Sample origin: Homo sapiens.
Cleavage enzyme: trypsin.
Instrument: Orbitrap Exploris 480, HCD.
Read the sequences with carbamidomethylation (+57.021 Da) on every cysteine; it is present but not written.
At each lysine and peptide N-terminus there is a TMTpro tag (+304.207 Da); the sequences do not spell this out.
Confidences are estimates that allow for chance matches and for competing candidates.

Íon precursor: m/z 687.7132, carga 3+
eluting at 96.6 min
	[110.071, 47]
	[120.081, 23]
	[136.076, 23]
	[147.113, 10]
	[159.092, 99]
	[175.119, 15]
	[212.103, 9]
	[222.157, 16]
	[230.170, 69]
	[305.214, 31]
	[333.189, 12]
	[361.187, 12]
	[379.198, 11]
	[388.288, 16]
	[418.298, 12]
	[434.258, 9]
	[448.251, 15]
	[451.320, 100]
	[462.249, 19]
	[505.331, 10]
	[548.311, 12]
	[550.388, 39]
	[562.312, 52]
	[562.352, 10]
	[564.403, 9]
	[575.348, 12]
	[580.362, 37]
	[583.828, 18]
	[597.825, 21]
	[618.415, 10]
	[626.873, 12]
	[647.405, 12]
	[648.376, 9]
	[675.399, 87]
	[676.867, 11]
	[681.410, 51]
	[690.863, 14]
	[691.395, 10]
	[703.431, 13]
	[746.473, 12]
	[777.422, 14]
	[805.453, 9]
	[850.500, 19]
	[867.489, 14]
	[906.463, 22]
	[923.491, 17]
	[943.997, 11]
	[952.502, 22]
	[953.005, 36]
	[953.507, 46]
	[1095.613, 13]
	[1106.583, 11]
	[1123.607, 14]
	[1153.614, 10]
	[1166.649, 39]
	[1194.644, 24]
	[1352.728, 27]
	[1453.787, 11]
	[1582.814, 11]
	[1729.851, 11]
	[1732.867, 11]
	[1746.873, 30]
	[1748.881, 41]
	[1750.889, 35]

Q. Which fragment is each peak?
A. 120.081 is imm(F), 159.092 is imm(W), 305.214 is intact tag, 451.320 is y1, 462.249 is b5++, 562.312 is b7++, 562.352 is y2-H2O, 580.362 is y2, 597.825 is b8++, 648.376 is b3-NH3, 681.410 is y3, 690.863 is b9++, 777.422 is b4-NH3, 867.489 is y4, 906.463 is b5-NH3, 923.491 is b5, 1095.613 is a7, 1106.583 is b7-NH3, 1123.607 is b7, 1166.649 is a8, 1194.644 is b8

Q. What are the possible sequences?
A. GRFEELSAWTEK - firm

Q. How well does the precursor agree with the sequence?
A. The error is -0.5 ppm, given a calculated m/z of 687.7135.

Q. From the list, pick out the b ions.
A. b5, b7, b8 and b9.

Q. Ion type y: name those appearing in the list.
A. y1, y2, y3 and y4.